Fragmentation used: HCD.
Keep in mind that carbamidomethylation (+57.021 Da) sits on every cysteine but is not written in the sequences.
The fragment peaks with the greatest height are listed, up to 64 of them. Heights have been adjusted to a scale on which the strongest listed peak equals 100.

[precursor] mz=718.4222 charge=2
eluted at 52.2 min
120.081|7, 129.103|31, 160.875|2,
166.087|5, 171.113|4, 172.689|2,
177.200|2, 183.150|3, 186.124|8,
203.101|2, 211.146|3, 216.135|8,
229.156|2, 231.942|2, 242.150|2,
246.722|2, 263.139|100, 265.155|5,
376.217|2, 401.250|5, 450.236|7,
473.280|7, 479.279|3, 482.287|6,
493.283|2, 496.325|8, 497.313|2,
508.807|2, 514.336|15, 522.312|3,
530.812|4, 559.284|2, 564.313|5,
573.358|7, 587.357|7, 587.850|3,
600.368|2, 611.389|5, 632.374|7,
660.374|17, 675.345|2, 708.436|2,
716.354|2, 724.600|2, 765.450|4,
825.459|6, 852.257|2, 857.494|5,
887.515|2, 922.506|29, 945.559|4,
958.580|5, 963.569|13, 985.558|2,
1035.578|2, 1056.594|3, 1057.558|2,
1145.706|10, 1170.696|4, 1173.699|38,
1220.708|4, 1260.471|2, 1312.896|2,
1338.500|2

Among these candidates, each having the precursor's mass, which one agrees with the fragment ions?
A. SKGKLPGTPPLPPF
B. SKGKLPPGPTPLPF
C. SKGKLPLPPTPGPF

Answer: B
Matching b and y ions: 15 for A, 17 for B and 12 for C.

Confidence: 99%
Fragment matches: 120.081: imm. F, 166.087: y1, 183.150: int LP-CO, 186.124: int KG, 211.146: int LP, 216.135: b2, 263.139: y2, 401.250: b4, 450.236: int PPGPT, 473.280: y4, 482.287: b10²⁺, 496.325: b5-H2O, 497.313: b5-NH3, 514.336: b5, 530.812: b11²⁺, 587.357: b12²⁺, 611.389: b6, 708.436: b7, 825.459: y8, 922.506: y9, 945.559: b10-H2O, 963.569: b10, 1035.578: y10, 1145.706: a12, 1173.699: b12, 1220.708: y12